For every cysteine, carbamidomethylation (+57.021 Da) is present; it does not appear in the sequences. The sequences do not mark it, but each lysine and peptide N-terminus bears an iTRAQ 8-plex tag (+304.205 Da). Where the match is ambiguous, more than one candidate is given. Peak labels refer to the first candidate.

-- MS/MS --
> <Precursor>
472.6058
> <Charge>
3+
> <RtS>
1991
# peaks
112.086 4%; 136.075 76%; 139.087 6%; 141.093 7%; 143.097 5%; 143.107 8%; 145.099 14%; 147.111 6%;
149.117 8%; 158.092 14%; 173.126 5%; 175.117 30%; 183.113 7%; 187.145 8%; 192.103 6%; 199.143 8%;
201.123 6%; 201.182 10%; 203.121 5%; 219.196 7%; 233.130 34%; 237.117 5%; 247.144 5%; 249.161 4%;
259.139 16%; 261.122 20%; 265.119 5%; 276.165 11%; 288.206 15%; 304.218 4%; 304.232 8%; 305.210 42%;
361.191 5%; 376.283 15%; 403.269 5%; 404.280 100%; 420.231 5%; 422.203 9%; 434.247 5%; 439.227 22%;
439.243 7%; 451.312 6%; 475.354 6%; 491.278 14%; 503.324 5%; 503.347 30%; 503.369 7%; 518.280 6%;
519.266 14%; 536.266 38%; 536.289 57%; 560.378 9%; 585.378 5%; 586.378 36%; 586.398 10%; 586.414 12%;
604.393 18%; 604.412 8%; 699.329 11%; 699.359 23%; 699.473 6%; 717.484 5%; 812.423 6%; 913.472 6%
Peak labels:
| m/z | ion |
|---|---|
| 175.117 | y1+ |
| 276.165 | y2+ |
| 439.227 | y3+ |
| 536.289 | y4+ |
| 812.423 | y6+ |
| 913.472 | y7+ |
| 404.280 | b1+ |
| 503.347 | b2+ |
| 604.393 | b3+ |
| 717.484 | b4+ |
| 158.092 | y1-NH3+ |
| 259.139 | y2-NH3+ |
| 422.203 | y3-NH3+ |
| 586.378 | b3-H2O+ |
| 699.473 | b4-H2O+ |
| 376.283 | a1+ |
| 475.354 | a2+ |
| 173.126 | int. VT-CO |
| 183.113 | int. VT-H2O |
| 201.123 | int. VT |
| 261.122 | int. YP |
| 265.119 | int. YT |
| 112.086 | imm R-NH3 |
| 136.075 | imm Y |
| 305.210 | whole tag |
Shortlist:
#1 VVTLYPYTR - very strong, 99%
Modified residues: only the fixed ones; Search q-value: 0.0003; Protein match: SH3 domain-containing protein (ABI3, A0ABI8A5P4); Position in protein: 331-339; Organism: Felis catus; Measured neutral mass: 1414.796 Da; Order taken from the database: none

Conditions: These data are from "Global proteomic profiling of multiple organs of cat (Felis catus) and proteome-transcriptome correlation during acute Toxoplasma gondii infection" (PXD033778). The biological source of the sample is Felis catus. Sample conditions: time: 7 days post-infection. The protein sample was treated with trypsin for digestion. The mass spectrometer used for acquisition was TripleTOF 5600.